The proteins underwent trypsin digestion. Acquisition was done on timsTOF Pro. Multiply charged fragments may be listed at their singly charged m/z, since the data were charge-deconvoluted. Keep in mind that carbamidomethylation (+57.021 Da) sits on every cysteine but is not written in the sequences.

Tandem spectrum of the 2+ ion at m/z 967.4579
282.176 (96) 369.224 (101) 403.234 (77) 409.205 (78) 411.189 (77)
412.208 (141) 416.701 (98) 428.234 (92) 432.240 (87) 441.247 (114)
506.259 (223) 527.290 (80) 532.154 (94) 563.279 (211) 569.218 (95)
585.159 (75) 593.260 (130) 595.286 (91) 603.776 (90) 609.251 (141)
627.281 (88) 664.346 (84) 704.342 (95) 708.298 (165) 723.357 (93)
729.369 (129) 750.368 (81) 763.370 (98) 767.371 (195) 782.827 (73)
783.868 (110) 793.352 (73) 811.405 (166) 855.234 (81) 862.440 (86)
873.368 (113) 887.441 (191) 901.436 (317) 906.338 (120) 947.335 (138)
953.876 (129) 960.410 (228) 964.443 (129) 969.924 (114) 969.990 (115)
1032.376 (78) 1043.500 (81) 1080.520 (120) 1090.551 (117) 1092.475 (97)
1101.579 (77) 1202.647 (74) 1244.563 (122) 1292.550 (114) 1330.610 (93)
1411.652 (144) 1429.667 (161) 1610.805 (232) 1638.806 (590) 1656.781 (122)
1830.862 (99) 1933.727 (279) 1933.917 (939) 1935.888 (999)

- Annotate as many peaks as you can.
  [(409.205, "y3 +IYN"), (506.259, "y4 +P"), (563.279, "y5 +G"), (767.371, "y7 +GF"), (527.290, "b5"), (664.346, "b6 +H"), (1080.520, "b10"), (763.370, "b15²⁺"), (1638.806, "b16 +I"), (901.436, "b17²⁺ +Y"), (704.342, "b7-NH3"), (603.776, "b12-H2O²⁺"), (1411.652, "b14-NH3"), (1610.805, "a16"), (1933.917, "precursor")]

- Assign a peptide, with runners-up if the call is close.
  KPDVSHGEMVSGFGPIYN
Assignment confidence: 0.99
Next best: none

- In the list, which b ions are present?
  b5, b6, b10, b15, b16 and b17.